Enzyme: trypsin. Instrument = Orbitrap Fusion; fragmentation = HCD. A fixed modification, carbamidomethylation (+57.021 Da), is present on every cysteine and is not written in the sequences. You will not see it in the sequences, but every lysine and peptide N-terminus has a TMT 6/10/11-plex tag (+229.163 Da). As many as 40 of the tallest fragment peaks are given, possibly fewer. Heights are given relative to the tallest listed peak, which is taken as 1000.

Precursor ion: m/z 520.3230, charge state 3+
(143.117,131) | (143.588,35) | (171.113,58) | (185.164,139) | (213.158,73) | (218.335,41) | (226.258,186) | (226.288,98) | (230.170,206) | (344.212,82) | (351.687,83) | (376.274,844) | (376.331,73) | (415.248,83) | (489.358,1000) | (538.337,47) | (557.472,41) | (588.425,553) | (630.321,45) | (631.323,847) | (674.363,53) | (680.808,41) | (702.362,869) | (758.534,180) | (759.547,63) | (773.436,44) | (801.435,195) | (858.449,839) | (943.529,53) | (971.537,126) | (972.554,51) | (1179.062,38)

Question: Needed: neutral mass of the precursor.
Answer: 1557.947 Da = 3 × (m/z − 1.00728).

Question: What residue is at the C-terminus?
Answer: Lysine (K).

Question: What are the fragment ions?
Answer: y1 +K 376.274, y2 +L 489.358, y3 +V 588.425, y5 +GI 758.534, b1 +N 344.212, b2 +A 415.248, b4 +TD 631.323, b5 +A 702.362, b6 +V 801.435, b7 +G 858.449, b8 +I 971.537, a5 674.363, a6 773.436, int(AV-CO) 143.117, int(AV) 171.113, int(IV-CO) 185.164, int(IV) 213.158, cleaved tag 230.170

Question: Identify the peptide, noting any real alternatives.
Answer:
1. NATDAVGIVLK | confident

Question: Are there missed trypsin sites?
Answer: Count: 0.